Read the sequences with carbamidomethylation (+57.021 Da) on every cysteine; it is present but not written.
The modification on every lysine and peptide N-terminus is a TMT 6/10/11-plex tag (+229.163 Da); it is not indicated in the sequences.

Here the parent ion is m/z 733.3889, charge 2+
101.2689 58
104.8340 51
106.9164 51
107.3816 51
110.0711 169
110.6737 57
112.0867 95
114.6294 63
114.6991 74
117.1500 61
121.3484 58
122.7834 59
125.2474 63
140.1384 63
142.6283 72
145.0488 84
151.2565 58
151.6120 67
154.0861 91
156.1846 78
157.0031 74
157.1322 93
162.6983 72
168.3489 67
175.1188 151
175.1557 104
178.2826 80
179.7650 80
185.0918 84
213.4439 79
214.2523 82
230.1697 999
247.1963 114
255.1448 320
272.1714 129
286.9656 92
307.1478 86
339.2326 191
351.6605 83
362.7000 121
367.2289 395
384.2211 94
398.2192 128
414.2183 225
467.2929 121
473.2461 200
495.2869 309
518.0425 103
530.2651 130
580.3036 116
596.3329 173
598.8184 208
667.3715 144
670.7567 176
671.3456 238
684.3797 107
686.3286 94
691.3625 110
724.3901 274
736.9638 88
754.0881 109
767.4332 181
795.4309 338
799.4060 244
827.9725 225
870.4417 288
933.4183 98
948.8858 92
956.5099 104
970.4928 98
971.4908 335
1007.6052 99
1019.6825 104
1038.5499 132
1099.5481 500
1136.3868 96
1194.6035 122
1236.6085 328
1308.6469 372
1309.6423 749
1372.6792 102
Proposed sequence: HQTAGAP(+15.99)ASQPR
Probability: 70%
Precursor neutral mass: 1464.763 Da
Identified fragments: 175.1188: y1 | 272.1714: y2 | 671.3456: y6 | 799.4060: y8 | 870.4417: y9 | 971.4908: y10 | 1099.5481: y11 | 367.2289: b1 | 495.2869: b2 | 596.3329: b3 | 667.3715: b4 | 724.3901: b5 | 795.4309: b6 | 398.2192: b6++ | 1194.6035: b10 | 255.1448: y2-NH3 | 339.2326: a1 | 467.2929: a2 | 767.4332: a6 | 110.0711: imm. H | 112.0867: imm. R-NH3 | 230.1697: cleaved tag

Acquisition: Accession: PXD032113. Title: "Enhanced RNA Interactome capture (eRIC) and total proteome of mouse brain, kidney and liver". The specimen is from Mus musculus. Sample conditions: strain: C57BL/6J; genotype: wild type. The proteins were cleaved with trypsin. The instrument in this experiment was Orbitrap Fusion Lumos.